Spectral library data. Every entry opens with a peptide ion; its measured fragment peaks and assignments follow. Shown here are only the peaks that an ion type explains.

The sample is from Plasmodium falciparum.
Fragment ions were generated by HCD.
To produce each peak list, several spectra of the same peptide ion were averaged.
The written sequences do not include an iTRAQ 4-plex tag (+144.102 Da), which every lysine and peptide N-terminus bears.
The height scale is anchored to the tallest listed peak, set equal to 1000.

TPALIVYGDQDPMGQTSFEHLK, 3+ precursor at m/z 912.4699
110.0714:107 [imm(H)]
136.0757:281 [imm(Y)]
141.1022:152 [PA-CO internal]
145.1077:127 [tag ion]
169.0972:304 [PA internal]
185.0917:59 [DP-CO internal]
199.1800:60 [LI-CO internal]
201.1057:80 [PM-CO internal]
213.0868:34 [DP internal]
218.1606:122 [a1]
221.0910:38 [YG internal]
227.1752:31 [LI internal]
229.1005:89 [PM internal]
244.0926:41 [DQ internal]
246.1552:150 [b1]
251.1501:37 [HL internal]
263.1387:34 [VY internal]
282.1812:253 [PAL internal]
291.2147:583 [y1]
336.1185:55 [YGD internal]
386.2524:44 [a3]
395.2652:72 [PALI internal]
404.2990:573 [y2]
414.1793:39 [FEH internal]
414.2471:562 [b3]
452.7541:33 [y6^2]
494.3351:58 [PALIV internal]
499.3391:169 [a4]
503.2790:64 [y7^2]
527.3310:1000 [b4]
541.3576:538 [y3]
586.8107:37 [y9-H2O^2]
587.3104:39 [y9-NH3^2]
595.8176:172 [y9^2]
602.2581:32 [PMGQTS internal]
612.4224:86 [a5]
640.4152:907 [b5]
652.3882:76 [y4-H2O]
657.3984:34 [PALIVY internal]
661.3406:41 [y10^2]
670.3997:146 [y4]
709.8638:256 [y11^2]
711.4897:34 [a6]
739.4839:452 [b6]
817.4695:169 [y5]
822.8915:36 [y13-NH3^2]
902.5470:63 [b7]
904.5030:188 [y6]
1005.5508:151 [y7]
1190.6333:52 [y9]
Est. probability: 0.99

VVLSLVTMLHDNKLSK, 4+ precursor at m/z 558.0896
110.0714:161 [imm(H)]
145.1073:83 [tag ion]
173.1287:42 [LS-CO internal]
183.1130:36 [LS-H2O internal]
185.1652:54 [VL-CO internal]
201.1238:82 [LS internal]
205.1010:64 [TM-CO internal]
213.1606:31 [VL internal]
216.1823:27 [a1]
223.1557:26 [LH-CO internal]
233.0958:80 [TM internal]
244.1791:86 [b1]
251.1507:64 [LH internal]
253.0938:90 [HD internal]
291.2159:134 [y1]
300.1921:25 [VLS internal]
343.2477:177 [b2]
366.1776:44 [LHD internal]
377.2248:284 [y7^3]
378.2465:130 [y2]
382.2705:44 [y4^2]
414.9196:86 [y8^3]
428.3364:44 [a3]
430.7762:29 [y5-NH3^2]
439.2905:419 [y5^2]
456.3316:330 [b3]
458.6002:46 [y9^3]
491.3327:117 [y3]
492.2821:150 [y10^3]
496.8042:384 [y6^2]
525.3071:38 [y11^3]
525.3530:461 [b4-H2O]
543.3641:455 [b4]
553.5898:62 [precursor-H2O^4]
553.8381:56 [precursor-NH3^4]
556.3282:33 [y7-H2O^2]
565.3336:1000 [y7^2]
621.8758:504 [y8^2]
628.4529:31 [a5]
638.4377:469 [b5-H2O]
656.4482:270 [b5]
676.8908:34 [b11^2]
677.3916:39 [b11^2 13C]
687.3964:289 [y9^2]
728.9150:49 [y10-H2O^2]
737.9205:583 [y10^2]
755.5168:180 [b6]
763.5320:30 [y4]
787.4545:115 [y11^2]
838.5552:178 [b7-H2O]
856.5648:104 [b7]
877.5750:128 [y5]
887.5146:49 [y13^2]
944.0545:26 [y14^2]
992.6023:117 [y6]
1129.6603:61 [y7]
Est. probability: 0.99

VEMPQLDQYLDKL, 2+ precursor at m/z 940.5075
136.0758:206 [imm(Y)]
145.1082:621 [tag ion]
198.1237:47 [PQ-CO internal]
201.1233:50 [LD-CO internal]
216.0979:29 [DQ-CO internal]
216.1821:205 [a1]
226.1188:281 [PQ internal]
229.1182:46 [LD internal]
242.1499:26 [QL internal]
244.0929:78 [DQ internal]
244.1775:270 [b1]
292.1292:20 [QY internal]
339.2028:104 [PQL internal]
345.2258:128 [a2]
357.1572:23 [MPQ internal]
357.1783:56 [QLD internal]
386.2878:18 [y2-H2O]
388.2314:41 [DK internal]
404.2992:1000 [y2]
407.1564:37 [DQY internal]
454.2299:176 [PQLD internal]
476.2663:257 [a3]
486.2508:21 [b3-H2O]
501.3157:37 [y3-H2O]
504.2614:670 [b3]
519.3265:276 [y3]
520.2410:35 [LDQY internal]
582.2892:71 [PQLDQ internal]
601.3147:34 [b4]
632.4106:249 [y4]
701.3810:35 [a5]
729.3734:126 [b5]
745.3517:55 [PQLDQY internal]
795.4738:172 [y5]
842.4593:38 [b6]
905.5225:47 [y6-H2O]
906.5085:134 [y6-NH3]
923.5339:147 [y6]
957.4852:66 [b7]
1020.5487:37 [y7-H2O]
1038.5599:139 [y7]
1085.5424:32 [b8]
1151.6436:85 [y8]
1262.6794:32 [y9-NH3]
1263.6744:45 [y9-NH3 13C]
1358.7467:35 [y10-H2O]
1376.7545:240 [y10]
Est. probability: 0.99

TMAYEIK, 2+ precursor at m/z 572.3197
136.0758:142 [imm(Y)]
145.1084:231 [tag ion]
207.1129:38 [AY-CO internal]
218.1617:247 [a1]
235.1081:45 [AY internal]
246.1570:244 [b1]
274.1878:32 [y1-NH3]
291.2152:1000 [y1]
293.1135:48 [YE internal]
349.2028:43 [a2]
359.1869:21 [b2-H2O]
366.1482:31 [MAY internal]
377.1979:201 [b2]
404.2994:873 [y2]
420.2397:83 [a3]
448.2351:424 [b3]
515.3320:223 [y3-H2O]
533.3423:330 [y3]
563.3153:233 [precursor-H2O^2]
583.3030:131 [a4]
611.2987:199 [b4]
696.4059:521 [y4]
712.3466:38 [a5]
722.3302:18 [b5-H2O]
740.3413:325 [b5]
749.4353:22 [y5-H2O]
767.4431:388 [y5]
853.4252:71 [b6]
880.4779:20 [y6-H2O]
898.4839:397 [y6]
Est. probability: 0.99

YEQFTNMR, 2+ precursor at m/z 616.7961
136.0753:300 [imm(Y)]
145.1077:970 [tag ion]
158.0920:259 [y1-NH3]
175.1183:1000 [y1]
280.1772:142 [a1]
289.1317:214 [y2-NH3]
306.1584:129 [y2]
308.1716:200 [b1]
363.1648:75 [FTN internal]
403.1751:143 [y3-NH3]
409.2188:76 [a2]
420.2011:86 [y3]
437.2139:155 [b2]
504.2215:63 [y4-NH3]
521.2487:160 [y4]
537.2777:65 [a3]
565.2726:338 [b3]
608.2853:66 [precursor-NH3^2]
668.3164:227 [y5]
684.3432:59 [a4]
712.3405:101 [b4]
779.3472:95 [y6-NH3]
795.3763:58 [b5-H2O]
796.3755:324 [y6]
907.4065:58 [y7-H2O]
925.4168:356 [y7]
Est. probability: 0.99